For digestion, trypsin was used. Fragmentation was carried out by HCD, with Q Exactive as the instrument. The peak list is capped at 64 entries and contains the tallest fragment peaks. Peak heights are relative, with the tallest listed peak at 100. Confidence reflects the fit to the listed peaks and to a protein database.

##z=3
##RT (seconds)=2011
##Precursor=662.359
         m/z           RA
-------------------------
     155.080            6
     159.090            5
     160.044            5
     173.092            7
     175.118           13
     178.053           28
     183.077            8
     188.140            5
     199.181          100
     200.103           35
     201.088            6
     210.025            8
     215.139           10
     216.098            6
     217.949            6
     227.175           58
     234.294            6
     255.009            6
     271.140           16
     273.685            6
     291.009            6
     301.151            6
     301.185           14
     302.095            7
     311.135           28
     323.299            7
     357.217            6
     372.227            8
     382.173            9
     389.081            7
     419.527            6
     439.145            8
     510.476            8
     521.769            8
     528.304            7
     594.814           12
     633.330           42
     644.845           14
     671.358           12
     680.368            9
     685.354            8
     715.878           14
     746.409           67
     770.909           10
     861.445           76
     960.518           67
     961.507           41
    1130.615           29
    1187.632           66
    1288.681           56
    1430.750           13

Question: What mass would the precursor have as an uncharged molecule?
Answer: Applying (m/z − 1.00728) × 3 yields 1984.055 Da.

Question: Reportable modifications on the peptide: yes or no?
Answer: No modifications to list.

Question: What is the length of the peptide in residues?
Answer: 19 amino acid residues.

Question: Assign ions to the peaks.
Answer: {"175.118": "y1", "633.330": "y5", "746.409": "y6", "861.445": "y7", "960.518": "y8", "1130.615": "y10", "1187.632": "y11", "1288.681": "y12", "644.845": "y12++", "680.368": "y13++", "1430.750": "y14", "715.878": "y14++", "227.175": "b2", "528.304": "y9-H2O++", "671.358": "y13-H2O++", "770.909": "y15-H2O++", "199.181": "a2", "155.080": "internal AT-H2O", "173.092": "internal AT", "183.077": "internal EA-H2O", "200.103": "internal AQ", "201.088": "internal EA", "216.098": "internal TGG", "271.140": "internal AQA", "301.151": "internal AATG"}

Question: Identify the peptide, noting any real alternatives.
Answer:
  LLEAQAATGGIVDISNKER - firm

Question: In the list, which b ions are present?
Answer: b2.

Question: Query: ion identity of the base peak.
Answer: m/z 199.181 corresponds to a2, i.e. the first 2 residues (LL), charge 1+, minus CO.